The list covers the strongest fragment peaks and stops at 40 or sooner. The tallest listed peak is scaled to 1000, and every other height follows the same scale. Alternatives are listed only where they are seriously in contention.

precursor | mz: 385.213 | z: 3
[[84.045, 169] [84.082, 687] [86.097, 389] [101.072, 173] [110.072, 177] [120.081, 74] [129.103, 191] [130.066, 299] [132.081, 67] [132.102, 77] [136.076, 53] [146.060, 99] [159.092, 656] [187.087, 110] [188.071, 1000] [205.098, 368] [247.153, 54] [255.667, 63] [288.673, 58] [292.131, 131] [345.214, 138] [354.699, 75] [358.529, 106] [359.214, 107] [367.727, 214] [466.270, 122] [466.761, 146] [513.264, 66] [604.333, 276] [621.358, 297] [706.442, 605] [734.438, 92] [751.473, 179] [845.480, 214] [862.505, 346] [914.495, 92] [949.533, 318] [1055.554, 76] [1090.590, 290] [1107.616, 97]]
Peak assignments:
immonium Q-NH3 84.045
immonium K-NH3 84.082
immonium L/I 86.097
immonium Q 101.072
immonium H 110.072
immonium W 159.092
y1-H2O+ 187.087
y1+ 205.098
b4++ 247.153
y2+ 292.131
b6-NH3++ 359.214
b6++ 367.727
b8-H2O++ 466.270
b8-NH3++ 466.761
y8++ 513.264
b5-NH3+ 604.333
b5+ 621.358
a6+ 706.442
b6+ 734.438
b7-NH3+ 845.480
b7+ 862.505
b8+ 949.533
Match: KARHQIQSW
Match confidence: 0.99
Competing matches: none found
PTMs: none | Chemical formula: C51H80N18O13 | Theoretical neutral mass: 1152.6152 Da | Bonds covered: 6 of 8 | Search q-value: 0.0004 | Source protein: Nesprin-1 (SYNE1, Q8NF91) | Location: 4853-4861 | Residues whose order the peaks leave open: A2-H4

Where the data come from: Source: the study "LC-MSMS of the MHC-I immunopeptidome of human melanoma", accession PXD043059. Taxon: Homo sapiens. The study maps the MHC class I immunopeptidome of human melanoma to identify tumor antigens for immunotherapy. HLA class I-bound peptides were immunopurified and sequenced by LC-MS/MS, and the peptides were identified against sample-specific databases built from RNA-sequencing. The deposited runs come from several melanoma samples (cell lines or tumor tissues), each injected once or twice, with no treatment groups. Conditions of this sample: extract: MHC class I immunoprecipitated peptides. Prep note: protease digestion skipped. The instrument used was orbitrap.